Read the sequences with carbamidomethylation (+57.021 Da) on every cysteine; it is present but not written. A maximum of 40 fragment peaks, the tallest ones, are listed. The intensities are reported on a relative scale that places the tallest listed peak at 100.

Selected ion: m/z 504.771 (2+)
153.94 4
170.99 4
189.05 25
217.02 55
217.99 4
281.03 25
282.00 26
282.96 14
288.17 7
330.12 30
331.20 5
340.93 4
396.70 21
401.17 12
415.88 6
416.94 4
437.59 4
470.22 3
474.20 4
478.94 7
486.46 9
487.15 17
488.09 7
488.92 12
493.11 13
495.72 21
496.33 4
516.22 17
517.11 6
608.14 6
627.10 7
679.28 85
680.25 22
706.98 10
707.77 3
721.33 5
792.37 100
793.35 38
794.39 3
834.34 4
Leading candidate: SEIYDLLR
Estimated probability: 99%
Modifications: none
Chemical formula: C45H73N11O15
Calculated mass: 1007.5288 Da
Backbone bonds with an ion: 6 of 7
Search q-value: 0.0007
Observed mass: 1007.527 Da
Fragment annotation:
153.94 4 unknown
170.99 4 unknown
189.05 25 a2
217.02 55 b2
217.99 4 unknown
281.03 25 unknown
282.00 26 unknown
282.96 14 unknown
288.17 7 y2
330.12 30 b3
331.20 5 unknown
340.93 4 unknown
396.70 21 y6(2+)
401.17 12 y3
415.88 6 unknown
416.94 4 unknown
437.59 4 unknown
470.22 3 unknown
474.20 4 unknown
478.94 7 unknown
486.46 9 unknown
487.15 17 unknown
488.09 7 unknown
488.92 12 unknown
493.11 13 b4
495.72 21 precursor-H2O(2+)
496.33 4 unknown
516.22 17 y4
517.11 6 y4+i
608.14 6 b5
627.10 7 unknown
679.28 85 y5
680.25 22 y5+i
706.98 10 unknown
707.77 3 unknown
721.33 5 b6
792.37 100 y6
793.35 38 y6+i
794.39 3 unknown
834.34 4 b7

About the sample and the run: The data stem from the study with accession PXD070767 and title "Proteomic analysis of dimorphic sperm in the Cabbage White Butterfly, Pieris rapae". The sample material stems from Pieris rapae rapae. Experimental condition: health: wild-caught adult male. The peptides come from proteins digested with trypsin. MS instrument: Orbitrap Fusion Lumos | fragmentation: CID. MS2 resolution: low (0.5 m/z tolerance).